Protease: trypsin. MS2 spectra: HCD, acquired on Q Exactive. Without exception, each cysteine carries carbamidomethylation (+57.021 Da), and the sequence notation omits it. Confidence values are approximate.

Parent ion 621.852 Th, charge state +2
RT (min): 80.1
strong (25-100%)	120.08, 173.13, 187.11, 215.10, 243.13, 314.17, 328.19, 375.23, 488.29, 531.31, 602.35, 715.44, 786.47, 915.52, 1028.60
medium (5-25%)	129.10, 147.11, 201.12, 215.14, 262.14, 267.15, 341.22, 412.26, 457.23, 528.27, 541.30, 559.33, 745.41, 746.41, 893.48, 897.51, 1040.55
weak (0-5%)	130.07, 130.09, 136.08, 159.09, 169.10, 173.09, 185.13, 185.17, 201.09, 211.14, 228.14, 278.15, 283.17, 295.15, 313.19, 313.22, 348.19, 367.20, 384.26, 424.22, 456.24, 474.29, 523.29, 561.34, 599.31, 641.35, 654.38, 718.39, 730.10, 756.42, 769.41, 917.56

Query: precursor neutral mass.
Multiplying (m/z − 1.00728) by 2 gives a neutral mass of 1241.689 Da.

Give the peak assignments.
y1	147.11
y2	262.14
y3	375.23
y4	474.29
y5	531.31
y6	602.35
y7	715.44
y8	786.47
y9	915.52
y10	1028.60
b2	215.10
b3	328.19
b4	457.23
b5	528.27
b6	641.35
b8	769.41
y1-H2O	129.10
y1-NH3	130.09
y9-H2O	897.51
a2	187.11
internal EA-CO	173.09
internal AL	185.13
internal EA	201.09
internal LE-CO	215.14
internal AGV	228.14
internal LE	243.13
internal ALAG	313.19
internal LEA	314.17
internal LAGV	341.22

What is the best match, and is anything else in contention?
DVLEALAGVIDK, 0.99